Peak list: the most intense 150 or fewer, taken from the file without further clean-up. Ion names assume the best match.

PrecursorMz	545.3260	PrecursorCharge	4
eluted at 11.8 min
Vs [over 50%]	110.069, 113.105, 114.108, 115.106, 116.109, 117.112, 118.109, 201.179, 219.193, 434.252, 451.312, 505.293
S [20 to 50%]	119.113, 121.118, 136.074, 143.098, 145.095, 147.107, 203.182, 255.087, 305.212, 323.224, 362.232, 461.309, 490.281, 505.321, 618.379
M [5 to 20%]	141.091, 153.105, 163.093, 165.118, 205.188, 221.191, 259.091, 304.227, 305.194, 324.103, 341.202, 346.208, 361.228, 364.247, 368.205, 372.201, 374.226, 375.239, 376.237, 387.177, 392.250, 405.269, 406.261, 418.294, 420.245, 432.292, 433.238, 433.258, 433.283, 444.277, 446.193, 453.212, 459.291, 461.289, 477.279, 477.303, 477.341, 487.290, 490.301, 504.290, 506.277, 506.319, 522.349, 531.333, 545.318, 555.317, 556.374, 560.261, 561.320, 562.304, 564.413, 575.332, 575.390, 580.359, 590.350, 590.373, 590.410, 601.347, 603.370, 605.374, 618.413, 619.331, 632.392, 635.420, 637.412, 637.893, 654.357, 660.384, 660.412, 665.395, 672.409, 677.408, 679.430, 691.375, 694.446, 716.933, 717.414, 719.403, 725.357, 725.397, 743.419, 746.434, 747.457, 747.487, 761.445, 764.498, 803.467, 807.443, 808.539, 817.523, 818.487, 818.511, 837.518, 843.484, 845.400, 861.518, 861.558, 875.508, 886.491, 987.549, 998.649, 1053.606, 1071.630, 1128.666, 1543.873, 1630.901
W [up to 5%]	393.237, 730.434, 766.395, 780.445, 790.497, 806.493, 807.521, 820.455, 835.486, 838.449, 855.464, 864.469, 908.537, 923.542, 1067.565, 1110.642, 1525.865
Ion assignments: 451.31 [y1], 998.65 [y3], 556.37 [y4^2], 637.89 [y5^2], 459.29 [y6^3], 716.93 [y7^2], 837.52 [y9^2], 434.25 [b1], 505.29 [b2], 618.38 [b3], 746.43 [b4], 803.47 [b5], 1067.57 [b7], 679.43 [y6-H2O^2], 1543.87 [y8-NH3], 487.29 [b2-H2O], 886.49 [b6-H2O], 406.26 [a1], 477.30 [a2], 590.37 [a3], 136.07 [imm. Y], 305.21 [whole tag], 113.11 [tag reporter], 114.11 [tag reporter], 115.11 [tag reporter], 116.11 [tag reporter], 117.11 [tag reporter], 118.11 [tag reporter], 119.11 [tag reporter], 121.12 [tag reporter]
Leading candidate: (+304.21)-EAIQGTYIDK(+304.21)K(+304.21)
Chance of being right: 0.99
Modified residues: an iTRAQ 8-plex tag on the N-terminus, an iTRAQ 8-plex tag on K10 and an iTRAQ 8-plex tag on K11 | Elemental formula: C77[13C]21H164N23[15N]3O28 | Mass error: -3.4 ppm | Matched intensity: 40% | Residues the ladder does not order: D9-K10

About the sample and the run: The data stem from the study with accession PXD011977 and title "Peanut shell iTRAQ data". The sample was prepared from Arachis hypogaea. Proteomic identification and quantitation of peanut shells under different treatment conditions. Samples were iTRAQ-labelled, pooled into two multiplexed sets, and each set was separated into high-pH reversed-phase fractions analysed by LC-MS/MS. Sample details: run type: fraction series; material: shell; extract: high-pH reversed-phase peptide fraction; itraq channels: mixed treatment conditions. Proteolysis was carried out with trypsin. Spectra from TripleTOF 5600.